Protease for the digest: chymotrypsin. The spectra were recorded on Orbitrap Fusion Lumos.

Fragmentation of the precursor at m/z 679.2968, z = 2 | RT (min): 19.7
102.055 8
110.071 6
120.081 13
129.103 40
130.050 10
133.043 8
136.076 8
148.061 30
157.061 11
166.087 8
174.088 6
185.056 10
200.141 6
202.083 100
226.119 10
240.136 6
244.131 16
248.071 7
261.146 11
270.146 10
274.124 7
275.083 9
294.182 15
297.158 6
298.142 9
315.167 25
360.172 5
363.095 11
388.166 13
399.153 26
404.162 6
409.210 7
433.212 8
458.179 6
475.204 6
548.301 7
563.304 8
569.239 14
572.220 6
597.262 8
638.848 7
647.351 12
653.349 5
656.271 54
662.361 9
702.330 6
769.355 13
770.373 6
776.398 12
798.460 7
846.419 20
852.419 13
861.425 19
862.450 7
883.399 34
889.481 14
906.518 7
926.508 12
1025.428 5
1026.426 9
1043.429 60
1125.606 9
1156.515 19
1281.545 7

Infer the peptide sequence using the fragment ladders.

The precursor's neutral mass is 1356.579 Da, given m/z 679.2968 and charge 2+.

y ladder, starting at 19.018 for water plus a proton, read from the C-terminus:
y1 166.087: +147.069 = F
y2 294.182: +128.095 = K
y3 409.210: +115.028 = D
y4 569.239: +160.029 = C(+57.02)
y5 656.271: +87.032 = S
y6 769.355: +113.084 = L/I
y7 883.399: +114.044 = N
y8 1043.429: +160.030 = C(+57.02)
y9 1156.515: +113.086 = L/I
Final y -> MH+: 201.07 = a gap (could be N + S, in either order)

The b-ion series, read from the N-terminus, with a start of 1.007 (one proton):
b2 202.083: +201.076 = a gap (could be N + S, in either order)
b3 315.167: +113.084 = L/I
b4 475.204: +160.037 = C(+57.02)
b6 702.330: +227.126 = a gap (could be A + R, or L/I + N, or Q + V, in either order)

What the steps support is (201.076 Da)LC(cam)NLSC(cam)DKF; they leave the rest open. L stands for leucine or isoleucine, which have the same mass.

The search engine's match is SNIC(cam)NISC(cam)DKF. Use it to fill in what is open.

- SN: calculated 201.075, observed 201.076
Calculated mass 1356.580 Da; observed 1356.579 Da.

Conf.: 99%
Matched peaks: 166.087 = y_1, 294.182 = y_2, 409.210 = y_3, 569.239 = y_4, 656.271 = y_5, 769.355 = y_6, 883.399 = y_7, 1043.429 = y_8, 1156.515 = y_9, 202.083 = b_2, 315.167 = b_3, 475.204 = b_4, 702.330 = b_6, 1025.428 = y_8-H2O, 185.056 = b_2-NH3, 297.158 = b_3-H2O, 298.142 = b_3-NH3, 572.220 = b_5-NH3, 174.088 = a_2, 244.131 = int. DK, 248.071 = int. SC(cam), 274.124 = int. IC(cam), 275.083 = int. C(cam)N, 363.095 = int. SC(cam)D, 388.166 = int. NIC(cam), 404.162 = int. C(cam)DK, 120.081 = immonium F, 133.043 = immonium C(cam)